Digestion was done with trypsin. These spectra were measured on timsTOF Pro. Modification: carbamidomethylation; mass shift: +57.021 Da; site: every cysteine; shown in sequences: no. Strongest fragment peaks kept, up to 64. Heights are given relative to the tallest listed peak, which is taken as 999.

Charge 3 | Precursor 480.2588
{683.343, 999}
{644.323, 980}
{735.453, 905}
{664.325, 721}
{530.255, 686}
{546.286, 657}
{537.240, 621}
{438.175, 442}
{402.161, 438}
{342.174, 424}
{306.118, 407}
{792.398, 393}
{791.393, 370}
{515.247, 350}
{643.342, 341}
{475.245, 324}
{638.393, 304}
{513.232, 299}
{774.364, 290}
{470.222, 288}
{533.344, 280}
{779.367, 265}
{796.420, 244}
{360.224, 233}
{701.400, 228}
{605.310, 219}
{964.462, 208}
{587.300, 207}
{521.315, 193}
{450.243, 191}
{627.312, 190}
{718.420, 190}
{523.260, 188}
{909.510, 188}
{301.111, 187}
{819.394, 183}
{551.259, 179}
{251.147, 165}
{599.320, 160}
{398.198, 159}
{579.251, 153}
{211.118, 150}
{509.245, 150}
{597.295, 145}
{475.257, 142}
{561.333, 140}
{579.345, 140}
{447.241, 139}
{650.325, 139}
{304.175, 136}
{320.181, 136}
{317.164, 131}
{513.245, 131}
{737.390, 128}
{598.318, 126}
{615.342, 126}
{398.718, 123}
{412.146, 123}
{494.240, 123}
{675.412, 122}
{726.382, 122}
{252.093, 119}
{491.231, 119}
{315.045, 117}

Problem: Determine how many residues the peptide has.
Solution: Number of residues: 13.

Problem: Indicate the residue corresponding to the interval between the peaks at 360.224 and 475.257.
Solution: The observed gap, 115.033, agrees with the residue mass of aspartate (D), 115.027.

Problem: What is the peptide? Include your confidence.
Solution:
1. KTANDIIHADNVK - 99%

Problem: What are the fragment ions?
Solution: y3 (360.224), y4 (475.257), y5 (546.286), y6 (683.343), y6²⁺ (342.174), y7 (796.420), y7²⁺ (398.718), y8 (909.510), y11²⁺ (605.310), b5 (530.255), b6 (643.342), b8²⁺ (447.241), b11²⁺ (597.295), b4-NH3 (398.198), b5-NH3 (513.232), a6 (615.342), AND internal (301.111), TAND internal (402.161)

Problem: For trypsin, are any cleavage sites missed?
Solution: Missed sites: 1, after K1.

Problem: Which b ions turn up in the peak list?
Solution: b5, b6, b8 and b11.